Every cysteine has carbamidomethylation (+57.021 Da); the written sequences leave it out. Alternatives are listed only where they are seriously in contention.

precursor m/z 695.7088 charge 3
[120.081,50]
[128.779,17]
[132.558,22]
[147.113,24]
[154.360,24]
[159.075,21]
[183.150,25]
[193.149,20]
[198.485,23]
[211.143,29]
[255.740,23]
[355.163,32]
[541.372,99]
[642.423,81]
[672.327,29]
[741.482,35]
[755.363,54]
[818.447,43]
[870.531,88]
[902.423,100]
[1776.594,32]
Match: APEQVTEFIAEEVTPIIAK 0.90
Precursor mass error: +0.2 ppm | Intensity explained: 71% | Bond coverage: 7 of 18 | Order taken from the database: A1-E7, I9-E11, P15-A18
Annotated peaks: Imm-F at 120.081, y1 at 147.113, internal PI-CO at 183.150, internal PI at 211.143, internal PEQ at 355.163, y5 at 541.372, y6 at 642.423, y7 at 741.482, b7 at 755.363, y8 at 870.531, b8 at 902.423

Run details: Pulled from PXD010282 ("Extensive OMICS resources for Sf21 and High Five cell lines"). Species listed for the study: Spodoptera frugiperda and Trichoplusia ni. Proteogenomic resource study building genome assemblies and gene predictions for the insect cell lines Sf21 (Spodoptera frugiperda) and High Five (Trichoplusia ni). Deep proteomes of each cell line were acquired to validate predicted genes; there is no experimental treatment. Sample details: strain: High Five; material: cells; extract: tryptic peptides, high pH reversed-phase prefractionated; method: MaxQuant Andromeda peak list, HCD FTMS. Cleavage enzyme: trypsin. Charge deconvolution was applied to those fragments whose charge was readable.